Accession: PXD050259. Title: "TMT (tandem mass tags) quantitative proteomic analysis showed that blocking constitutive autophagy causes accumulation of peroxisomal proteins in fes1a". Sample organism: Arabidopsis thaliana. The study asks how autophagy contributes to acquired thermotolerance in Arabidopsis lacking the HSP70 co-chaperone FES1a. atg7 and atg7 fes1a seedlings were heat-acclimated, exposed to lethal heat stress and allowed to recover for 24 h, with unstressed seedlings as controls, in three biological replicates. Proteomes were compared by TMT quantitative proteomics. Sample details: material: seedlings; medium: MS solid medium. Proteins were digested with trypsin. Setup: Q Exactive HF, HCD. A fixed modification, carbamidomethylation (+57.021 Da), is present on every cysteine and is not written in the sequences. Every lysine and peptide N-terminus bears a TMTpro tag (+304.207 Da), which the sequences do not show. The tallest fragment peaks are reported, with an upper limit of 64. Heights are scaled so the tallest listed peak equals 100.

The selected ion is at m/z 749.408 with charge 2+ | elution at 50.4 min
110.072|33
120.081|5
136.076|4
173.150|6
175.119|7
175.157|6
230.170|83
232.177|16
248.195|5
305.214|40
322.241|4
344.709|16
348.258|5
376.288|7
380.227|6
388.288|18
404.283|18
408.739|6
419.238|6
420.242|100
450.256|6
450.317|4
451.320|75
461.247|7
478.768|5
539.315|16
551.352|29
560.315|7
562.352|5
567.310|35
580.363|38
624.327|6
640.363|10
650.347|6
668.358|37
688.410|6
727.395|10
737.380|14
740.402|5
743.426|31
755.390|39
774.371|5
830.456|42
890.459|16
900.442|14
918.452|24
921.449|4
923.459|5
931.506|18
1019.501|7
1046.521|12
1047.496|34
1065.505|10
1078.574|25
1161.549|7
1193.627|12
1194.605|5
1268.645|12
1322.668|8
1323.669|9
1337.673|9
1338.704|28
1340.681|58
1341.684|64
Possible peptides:
- DFTSYEK - 0.99
Modified residues: only the fixed ones
Formula: C56[13C]14H106N10[15N]4O21
Explained intensity: 54%
Cleavages seen: 6 of 6
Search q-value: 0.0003
Measured neutral mass: 1496.801 Da
Labelled peaks: 120.081: imm. F, 136.076: imm. Y, 305.214: intact tag, 420.242: b1, 451.320: y1, 539.315: a2, 562.352: y2-H2O, 567.310: b2, 580.363: y2, 640.363: a3, 650.347: b3-H2O, 668.358: b3, 727.395: a4, 737.380: b4-H2O, 740.402: prec-H2O++, 743.426: y3, 755.390: b4, 830.456: y4, 890.459: a5, 900.442: b5-H2O, 918.452: b5, 931.506: y5, 1019.501: a6, 1047.496: b6, 1078.574: y6